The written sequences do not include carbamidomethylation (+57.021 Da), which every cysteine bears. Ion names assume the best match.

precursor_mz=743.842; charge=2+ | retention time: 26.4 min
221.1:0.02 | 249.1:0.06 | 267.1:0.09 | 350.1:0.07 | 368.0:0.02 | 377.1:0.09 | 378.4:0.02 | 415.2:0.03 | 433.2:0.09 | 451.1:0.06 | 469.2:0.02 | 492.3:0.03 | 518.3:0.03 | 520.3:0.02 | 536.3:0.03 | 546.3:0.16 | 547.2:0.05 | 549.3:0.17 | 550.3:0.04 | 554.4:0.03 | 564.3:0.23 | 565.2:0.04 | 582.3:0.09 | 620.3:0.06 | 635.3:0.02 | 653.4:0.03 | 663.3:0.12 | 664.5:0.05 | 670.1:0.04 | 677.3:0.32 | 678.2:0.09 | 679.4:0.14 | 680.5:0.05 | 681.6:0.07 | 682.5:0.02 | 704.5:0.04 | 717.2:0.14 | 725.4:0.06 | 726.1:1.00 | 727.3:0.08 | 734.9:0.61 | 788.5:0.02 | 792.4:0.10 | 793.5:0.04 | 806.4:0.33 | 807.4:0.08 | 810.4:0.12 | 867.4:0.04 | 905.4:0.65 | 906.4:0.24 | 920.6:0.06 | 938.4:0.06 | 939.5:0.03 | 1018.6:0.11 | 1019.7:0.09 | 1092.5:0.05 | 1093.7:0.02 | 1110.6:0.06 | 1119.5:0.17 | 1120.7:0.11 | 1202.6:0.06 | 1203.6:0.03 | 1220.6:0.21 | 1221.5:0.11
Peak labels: 377.1: y3 +SDR, 492.3: y4 +D, 549.3: y5 +G, 620.3: y6 +A, 677.3: y7 +G, 806.4: y8 +E, 905.4: y9 +V, 1018.6: y10 +I, 1119.5: y11 +T, 1220.6: y12 +T, 679.4: y13²⁺ +H, 267.1: b2 +EH, 368.0: b3 +T, 469.2: b4 +T, 582.3: b5 +I, 810.4: b7 +VE, 867.4: b8 +G, 938.4: b9 +A, 1110.6: b11 +GD, 1202.6: y12-H2O, 249.1: b2-H2O, 350.1: b3-H2O, 451.1: b4-H2O, 564.3: b5-H2O, 663.3: b6-H2O, 792.4: b7-H2O, 1092.5: b11-H2O, 554.4: a5, 653.4: a6, 734.9: precursor-H2O²⁺, 550.3: y5 isotope, 565.2: b5-H2O isotope, 678.2: y7 isotope, 793.5: b7-H2O isotope, 807.4: y8 isotope, 906.4: y9 isotope, 939.5: b9 isotope, 1019.7: y10 isotope, 1093.7: b11-H2O isotope, 1120.7: y11 isotope, 1221.5: y12 isotope
Rank 1: EHTTIVEGAGDSDR - near certain, 99%
Formula: C59H95N19O26; Calculated monoisotopic mass: 1485.6696 Da; Bonds covered: 11 of 13; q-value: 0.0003; Organism: Thermaerobacillus caldiproteolyticus; Measured neutral mass: 1485.669 Da

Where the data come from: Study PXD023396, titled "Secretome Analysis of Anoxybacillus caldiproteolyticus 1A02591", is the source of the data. Origin (species): Thermaerobacillus caldiproteolyticus. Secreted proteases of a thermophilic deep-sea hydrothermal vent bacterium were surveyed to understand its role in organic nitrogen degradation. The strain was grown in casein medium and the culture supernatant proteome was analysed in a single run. Experimental condition: strain: 1A02591; material: culture supernatant (secretome); medium: casein medium (0.3% casein, 0.2% yeast extract, artificial seawater, pH 7.5); time: 12 h growth at 55°C; extract: TCA/acetone precipitated proteins, trypsin digest; genome: JAEILW000000000. enzyme=trypsin. The instrument in this experiment was LTQ Orbitrap Elite; ions were fragmented by CID. Fragment m/z values are accurate only to about 0.5.